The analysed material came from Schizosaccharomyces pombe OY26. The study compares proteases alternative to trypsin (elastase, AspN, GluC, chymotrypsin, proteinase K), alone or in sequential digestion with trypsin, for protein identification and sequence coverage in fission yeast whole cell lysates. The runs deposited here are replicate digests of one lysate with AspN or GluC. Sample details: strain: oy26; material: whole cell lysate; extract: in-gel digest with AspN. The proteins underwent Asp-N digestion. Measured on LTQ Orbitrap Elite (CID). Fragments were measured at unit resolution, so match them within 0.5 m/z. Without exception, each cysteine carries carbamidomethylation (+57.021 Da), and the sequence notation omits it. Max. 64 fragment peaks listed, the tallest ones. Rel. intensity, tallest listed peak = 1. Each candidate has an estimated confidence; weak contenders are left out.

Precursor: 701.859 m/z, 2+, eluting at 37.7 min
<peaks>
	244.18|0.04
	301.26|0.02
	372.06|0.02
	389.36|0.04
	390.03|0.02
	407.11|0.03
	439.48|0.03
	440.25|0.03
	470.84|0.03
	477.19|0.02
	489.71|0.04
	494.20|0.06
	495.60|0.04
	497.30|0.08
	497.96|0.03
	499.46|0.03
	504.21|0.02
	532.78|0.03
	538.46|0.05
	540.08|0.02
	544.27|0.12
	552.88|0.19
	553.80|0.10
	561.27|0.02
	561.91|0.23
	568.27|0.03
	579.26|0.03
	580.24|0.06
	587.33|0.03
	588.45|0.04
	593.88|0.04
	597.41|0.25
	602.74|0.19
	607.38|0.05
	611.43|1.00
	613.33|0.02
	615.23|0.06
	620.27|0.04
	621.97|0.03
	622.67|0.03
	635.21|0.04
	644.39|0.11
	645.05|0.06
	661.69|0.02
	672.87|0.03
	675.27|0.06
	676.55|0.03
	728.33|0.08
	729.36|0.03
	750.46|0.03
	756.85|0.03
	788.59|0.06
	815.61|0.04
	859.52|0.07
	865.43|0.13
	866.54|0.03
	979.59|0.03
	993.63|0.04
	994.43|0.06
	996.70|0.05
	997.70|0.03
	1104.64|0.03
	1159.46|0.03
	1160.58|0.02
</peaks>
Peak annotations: 538.46 -> y4, 675.27 -> y5 +H, 788.59 -> y6 +L, 859.52 -> y7 +A, 1159.46 -> y9 +YH, 644.39 -> y10(2+) +K, 244.18 -> b2 +DK, 407.11 -> b3 +Y, 544.27 -> b4 +H, 615.23 -> b5 +A, 728.33 -> b6 +L, 865.43 -> b7 +H, 993.63 -> b8 +K, 497.30 -> b8(2+), 561.91 -> b9(2+) +E, 611.43 -> b10(2+) +V, 979.59 -> y8-17, 597.41 -> b5-18, 1104.64 -> b9-18, 552.88 -> b9-18(2+), 729.36 -> b6 iso1, 866.54 -> b7 iso1, 1160.58 -> y9 iso1
Matches:
#1 DKYHALHKEVY (99%)
PTMs: none; Protein's organism: Schizosaccharomyces pombe; Observed mass: 1401.703 Da